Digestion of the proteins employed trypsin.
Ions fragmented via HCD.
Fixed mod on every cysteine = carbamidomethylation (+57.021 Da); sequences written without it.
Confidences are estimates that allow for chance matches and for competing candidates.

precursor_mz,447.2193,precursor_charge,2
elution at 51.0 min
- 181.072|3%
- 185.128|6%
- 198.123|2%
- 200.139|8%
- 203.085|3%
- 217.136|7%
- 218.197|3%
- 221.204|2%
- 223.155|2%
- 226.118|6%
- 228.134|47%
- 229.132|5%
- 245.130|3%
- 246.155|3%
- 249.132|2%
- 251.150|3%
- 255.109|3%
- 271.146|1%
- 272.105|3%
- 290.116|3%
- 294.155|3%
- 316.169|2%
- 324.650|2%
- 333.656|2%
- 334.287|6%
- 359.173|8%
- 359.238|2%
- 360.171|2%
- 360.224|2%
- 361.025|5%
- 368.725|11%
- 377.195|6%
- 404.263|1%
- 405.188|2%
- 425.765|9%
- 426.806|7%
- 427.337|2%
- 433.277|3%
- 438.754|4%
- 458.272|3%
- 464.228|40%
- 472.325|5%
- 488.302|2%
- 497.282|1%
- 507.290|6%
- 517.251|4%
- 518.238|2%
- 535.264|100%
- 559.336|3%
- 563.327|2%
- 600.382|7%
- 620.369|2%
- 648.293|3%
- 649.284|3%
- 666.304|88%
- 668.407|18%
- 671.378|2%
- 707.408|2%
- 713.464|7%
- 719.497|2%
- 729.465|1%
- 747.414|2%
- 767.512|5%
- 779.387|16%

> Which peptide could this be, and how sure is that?
1. (+43.01)-ALMASMAR (prob. 99%)

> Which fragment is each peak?
  535.264 y5
  666.304 y6
  228.134 b2
  464.228 y4
  779.387 y7
  359.173 b3
  200.139 a2
  217.136 int(LM-28)
  377.195 y3
  229.132 y2-17
  246.155 y2
  272.105 int(MAS-18)
  290.116 int(MAS)
  203.085 int(MA)
  245.130 int(LM)
  649.284 y6-17
  518.238 y5-17
  360.171 y3-17
  333.656 y6^2+
  316.169 int(LMA)
  324.650 y6-18^2+